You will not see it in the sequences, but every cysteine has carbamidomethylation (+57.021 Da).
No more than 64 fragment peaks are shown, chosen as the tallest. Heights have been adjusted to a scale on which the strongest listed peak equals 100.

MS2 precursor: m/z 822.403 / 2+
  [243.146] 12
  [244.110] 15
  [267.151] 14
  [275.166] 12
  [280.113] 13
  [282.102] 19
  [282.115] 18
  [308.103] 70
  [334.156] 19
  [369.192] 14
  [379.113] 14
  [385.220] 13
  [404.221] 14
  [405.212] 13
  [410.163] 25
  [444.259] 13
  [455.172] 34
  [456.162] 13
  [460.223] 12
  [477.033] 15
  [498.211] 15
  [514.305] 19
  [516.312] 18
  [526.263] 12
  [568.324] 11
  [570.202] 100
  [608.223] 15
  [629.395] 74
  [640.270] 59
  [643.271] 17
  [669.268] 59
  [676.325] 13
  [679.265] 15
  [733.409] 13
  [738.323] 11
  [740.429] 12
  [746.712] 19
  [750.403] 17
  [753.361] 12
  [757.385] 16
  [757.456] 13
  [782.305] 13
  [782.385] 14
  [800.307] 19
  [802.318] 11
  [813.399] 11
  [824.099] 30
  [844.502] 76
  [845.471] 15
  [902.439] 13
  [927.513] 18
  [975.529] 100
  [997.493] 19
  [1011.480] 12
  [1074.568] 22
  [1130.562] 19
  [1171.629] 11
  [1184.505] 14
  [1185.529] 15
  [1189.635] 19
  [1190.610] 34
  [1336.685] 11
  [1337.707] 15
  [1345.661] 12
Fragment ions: 975.529 is y8; 570.202 is b4; 629.395 is y5; 308.103 is b2; 669.268 is b5; 455.172 is b3; 1189.635 is y10; 800.307 is b6; 516.312 is y4; 782.305 is b6-H2O; 280.113 is a2; 385.220 is y3-H2O; 757.456 is y6; 275.166 is y2; 460.223 is int. MSQL; 740.429 is y6-NH3; 813.399 is precursor-H2O++; 1336.685 is y11
Top hit: CFFDVMSQLIQQK
Chance of being right: 0.99
Other possibilities: none close
PTMs: only the fixed ones | Molecular formula: C73H114N18O21S2 | Share of listed intensity explained: 42% | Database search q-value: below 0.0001 | Protein match: Uncharacterized protein (Fjoh_1381, A5FK49) | Order not fixed by the main ion series: C1-F2, I10-Q11, Q12-K13

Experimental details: Sample organism: Flavobacterium johnsoniae. Experimental condition: medium: CYE medium. Cleaved with trypsin. Spectra were acquired on timsTOF Pro.